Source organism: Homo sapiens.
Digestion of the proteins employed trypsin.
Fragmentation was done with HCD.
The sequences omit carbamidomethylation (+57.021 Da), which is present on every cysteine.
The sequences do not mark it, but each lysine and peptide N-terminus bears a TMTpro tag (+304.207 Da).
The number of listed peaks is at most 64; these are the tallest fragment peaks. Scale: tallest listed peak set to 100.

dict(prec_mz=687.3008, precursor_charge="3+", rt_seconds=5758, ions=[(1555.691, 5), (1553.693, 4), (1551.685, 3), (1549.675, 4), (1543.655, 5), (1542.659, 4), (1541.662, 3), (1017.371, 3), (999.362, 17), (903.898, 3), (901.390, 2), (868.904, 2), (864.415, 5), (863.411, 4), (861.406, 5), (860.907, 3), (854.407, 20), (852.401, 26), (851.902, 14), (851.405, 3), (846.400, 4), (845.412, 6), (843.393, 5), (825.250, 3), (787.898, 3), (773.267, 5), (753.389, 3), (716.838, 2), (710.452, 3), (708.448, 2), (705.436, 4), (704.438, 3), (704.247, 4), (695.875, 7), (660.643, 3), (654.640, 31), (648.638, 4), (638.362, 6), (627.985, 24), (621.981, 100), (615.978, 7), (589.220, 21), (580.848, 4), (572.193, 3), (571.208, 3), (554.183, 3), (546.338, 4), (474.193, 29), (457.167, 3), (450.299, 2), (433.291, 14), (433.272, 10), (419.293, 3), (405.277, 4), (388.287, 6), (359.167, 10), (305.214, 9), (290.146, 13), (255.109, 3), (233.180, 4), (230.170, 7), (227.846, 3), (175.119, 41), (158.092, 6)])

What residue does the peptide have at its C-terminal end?
The residue is arginine (R).

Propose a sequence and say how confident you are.
* QKPES[+79.9663]DDDS[+79.9663]DR (very strong, 99%)

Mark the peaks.
158.092,y(1)-NH3
175.119,y(1)
290.146,y(2)
305.214,tag ion
359.167,y(3)-H3PO4
405.277,a(1)
433.272,b(1)
433.291,b(2)++
474.193,y(4)-H3PO4
546.338,b(4)++
580.848,b(5)-H3PO4++
589.220,y(5)-H3PO4
638.362,b(6)-H3PO4++
654.640,precursor-H3PO4+++
695.875,b(7)-H3PO4++
704.247,y(6)-H3PO4
753.389,b(8)-H3PO4++

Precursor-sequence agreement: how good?
Calculation gives m/z 687.3004, hence an error of +0.6 ppm.

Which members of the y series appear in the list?
y1 and y2.